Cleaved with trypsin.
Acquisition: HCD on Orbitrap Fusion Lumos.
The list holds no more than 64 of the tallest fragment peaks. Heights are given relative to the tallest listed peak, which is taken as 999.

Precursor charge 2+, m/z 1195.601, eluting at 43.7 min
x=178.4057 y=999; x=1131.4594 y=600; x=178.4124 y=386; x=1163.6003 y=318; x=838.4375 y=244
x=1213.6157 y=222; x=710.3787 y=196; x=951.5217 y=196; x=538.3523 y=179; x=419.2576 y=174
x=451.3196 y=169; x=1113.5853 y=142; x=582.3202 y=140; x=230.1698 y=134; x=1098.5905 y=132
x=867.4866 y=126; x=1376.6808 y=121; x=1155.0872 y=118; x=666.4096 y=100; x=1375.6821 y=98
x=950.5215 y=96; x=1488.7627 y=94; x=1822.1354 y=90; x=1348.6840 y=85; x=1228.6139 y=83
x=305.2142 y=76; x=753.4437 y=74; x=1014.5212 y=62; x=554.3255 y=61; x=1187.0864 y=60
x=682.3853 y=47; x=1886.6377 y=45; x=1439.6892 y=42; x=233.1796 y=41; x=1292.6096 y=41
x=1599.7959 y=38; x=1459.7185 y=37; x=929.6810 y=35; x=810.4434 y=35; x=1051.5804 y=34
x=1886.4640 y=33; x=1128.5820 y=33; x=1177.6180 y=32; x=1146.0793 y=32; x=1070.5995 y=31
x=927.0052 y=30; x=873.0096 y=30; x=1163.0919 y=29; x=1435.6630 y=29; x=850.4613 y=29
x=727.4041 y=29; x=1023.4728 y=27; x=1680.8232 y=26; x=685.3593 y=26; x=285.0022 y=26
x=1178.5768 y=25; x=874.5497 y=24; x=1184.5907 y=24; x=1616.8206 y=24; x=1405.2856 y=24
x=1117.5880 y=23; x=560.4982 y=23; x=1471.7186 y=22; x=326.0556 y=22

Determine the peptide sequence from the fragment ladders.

For precursor m/z 1195.601 and charge 2+: neutral mass 2389.187 Da.

Series: y; read from: C-terminus; start: water plus a proton (19.018):
y1 451.3196: +432.3018 = K(+304.21)
y2 538.3523: +87.0327 = S
y3 666.4096: +128.0573 = Q
y4 753.4437: +87.0341 = S
y5 867.4866: +114.0429 = N
y6 1014.5212: +147.0346 = M(+15.99)
y8 1292.6096: +278.0884 = a gap consistent with D + Y, or M + M(+15.99)
y9 1439.6892: +147.0796 = F
y11 1680.8232: +241.1340 = a gap consistent with L/I + Q
MH+ minus the last y ion: 709.37 = a gap, not read here

b series, N-terminal end first, starting from the mass of a proton (1.007):
b1 419.2576: +418.2503 = N with the terminal +304.21
b2 582.3202: +163.0626 = Y
b3 710.3787: +128.0585 = Q
b4 838.4375: +128.0588 = Q
b5 951.5217: +113.0842 = L/I
b6 1098.5905: +147.0688 = F
b7 1213.6157: +115.0252 = D
b8 1376.6808: +163.0651 = Y

For the matched peptide, (tmtpro)-NYQQLFDYM(ox)NSQSK(tmtpro), the calculated mass is 2389.187 Da. Caveat: nothing in these steps tells L from I.

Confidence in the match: secure, 99%
Interpreted peaks: precursor-CH4SO^2+ (1163.6003), b4 (838.4375), b7 (1213.6157), b3 (710.3787), b5 (951.5217), y2 (538.3523), b1 (419.2576), y1 (451.3196), y7-CH4SO (1113.5853), b2 (582.3202), b6 (1098.5905), y5 (867.4866), b8 (1376.6808), y3 (666.4096), y9-CH4SO (1375.6821), y6-CH4SO (950.5215), y10-CH4SO (1488.7627), a8 (1348.6840), y8-CH4SO (1228.6139), cleaved tag (305.2142), y4 (753.4437), y6 (1014.5212), a2 (554.3255), precursor-NH3^2+ (1187.0864), a3 (682.3853), y9 (1439.6892), y8 (1292.6096), b9-CH4SO (1459.7185), a4 (810.4434), a6 (1070.5995), y5-NH3 (850.4613), y11 (1680.8232), y11-CH4SO (1616.8206)